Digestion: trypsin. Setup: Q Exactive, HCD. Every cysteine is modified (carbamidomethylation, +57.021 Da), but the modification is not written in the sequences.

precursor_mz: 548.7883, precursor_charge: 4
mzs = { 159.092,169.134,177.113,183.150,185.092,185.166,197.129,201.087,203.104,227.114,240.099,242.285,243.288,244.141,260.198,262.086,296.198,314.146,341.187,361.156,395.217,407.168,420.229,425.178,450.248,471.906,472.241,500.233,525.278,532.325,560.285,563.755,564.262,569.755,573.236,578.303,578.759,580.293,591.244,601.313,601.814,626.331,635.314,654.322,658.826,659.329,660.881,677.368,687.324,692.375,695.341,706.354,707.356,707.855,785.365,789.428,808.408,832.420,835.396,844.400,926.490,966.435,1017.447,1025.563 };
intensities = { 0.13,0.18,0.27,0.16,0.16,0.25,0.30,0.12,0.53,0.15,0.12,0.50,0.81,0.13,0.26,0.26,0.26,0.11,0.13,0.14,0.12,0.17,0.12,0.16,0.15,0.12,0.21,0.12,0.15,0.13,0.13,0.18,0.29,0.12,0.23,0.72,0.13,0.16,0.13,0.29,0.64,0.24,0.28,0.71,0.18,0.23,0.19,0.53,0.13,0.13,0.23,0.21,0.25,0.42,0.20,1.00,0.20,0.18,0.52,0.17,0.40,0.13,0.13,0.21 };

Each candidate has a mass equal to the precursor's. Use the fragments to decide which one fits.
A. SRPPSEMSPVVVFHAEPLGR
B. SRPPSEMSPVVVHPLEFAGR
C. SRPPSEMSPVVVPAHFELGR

Choose B, SRPPSEMSPVVVHPLEFAGR.

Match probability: 99%
Identified fragments: y4 at 450.248, y6 at 692.375, y7 at 789.428, y7++ at 395.217, y8 at 926.490, y9 at 1025.563, y12++ at 660.881, b2 at 244.141, b5 at 525.278, b6 at 654.322, b7 at 785.365, b2-NH3 at 227.114, a6 at 626.331, int. PVV at 296.198, int. PVVVH at 532.325
Probably co-isolated: EHSAPLAEMVGTCLK [z=3] - y2 at 260.198, y3 at 420.229, b4 at 425.178, y5 at 578.303, b6 at 635.314, y6 at 677.368, b7 at 706.354, y7 at 808.408, b8 at 835.396, b9 at 966.435